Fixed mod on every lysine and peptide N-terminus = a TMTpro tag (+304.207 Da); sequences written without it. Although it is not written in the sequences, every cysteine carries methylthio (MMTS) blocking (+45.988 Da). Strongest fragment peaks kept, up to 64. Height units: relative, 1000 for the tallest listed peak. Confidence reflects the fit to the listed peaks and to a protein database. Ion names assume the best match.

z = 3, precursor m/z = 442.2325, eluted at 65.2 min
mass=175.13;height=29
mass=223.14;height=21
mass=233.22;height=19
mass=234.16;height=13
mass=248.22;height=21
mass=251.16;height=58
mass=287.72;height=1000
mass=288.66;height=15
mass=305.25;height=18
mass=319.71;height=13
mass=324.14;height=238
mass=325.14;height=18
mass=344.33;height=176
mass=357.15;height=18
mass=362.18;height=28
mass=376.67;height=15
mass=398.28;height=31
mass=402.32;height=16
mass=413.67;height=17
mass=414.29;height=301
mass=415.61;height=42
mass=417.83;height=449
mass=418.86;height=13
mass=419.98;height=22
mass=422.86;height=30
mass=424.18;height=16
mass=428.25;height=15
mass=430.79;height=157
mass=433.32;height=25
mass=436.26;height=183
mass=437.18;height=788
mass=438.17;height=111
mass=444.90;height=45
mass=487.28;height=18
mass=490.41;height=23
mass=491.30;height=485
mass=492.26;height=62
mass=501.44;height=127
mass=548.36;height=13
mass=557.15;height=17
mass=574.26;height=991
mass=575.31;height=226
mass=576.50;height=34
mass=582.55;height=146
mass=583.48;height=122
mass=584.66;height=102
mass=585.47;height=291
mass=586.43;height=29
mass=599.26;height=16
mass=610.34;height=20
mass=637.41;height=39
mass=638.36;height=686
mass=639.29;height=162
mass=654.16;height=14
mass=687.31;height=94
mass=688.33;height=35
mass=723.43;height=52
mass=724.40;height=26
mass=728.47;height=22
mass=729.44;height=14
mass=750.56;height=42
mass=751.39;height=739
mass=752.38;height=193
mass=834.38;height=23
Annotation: 175.13: y1, 324.14: y2, 437.18: y3, 574.26: y4, 287.72: y4^2+, 687.31: y5, 344.33: y5^2+, 834.38: y6, 417.83: y6^2+, 362.18: b1, 491.30: b2, 638.36: b3, 751.39: b4, 444.90: b5^2+, 501.44: b6^2+, 610.34: a3, 438.17: y3 iso1, 575.31: y4 iso1, 639.29: b3 iso1, 688.33: y5 iso1, 752.38: b4 iso1
First choice: GEFLHLCR [near certain, 99%]
Chemical formula: C52[13C]7H94N14[15N]2O14S2 | Theoretical neutral mass: 1323.6752 Da | Precursor mass error: +0.3 ppm | Protein: THO complex subunit 2 (THOC2, Q8NI27) | Residues: 22-29 | Species: Homo sapiens | Measured neutral mass: 1323.676 Da

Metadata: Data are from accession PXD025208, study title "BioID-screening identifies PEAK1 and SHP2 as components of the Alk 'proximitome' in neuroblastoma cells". The sample analysed here came from Homo sapiens. Proteins were digested with trypsin. Instrument and fragmentation method: Orbitrap Fusion Lumos, CID. Fragment tolerance: 0.5 m/z.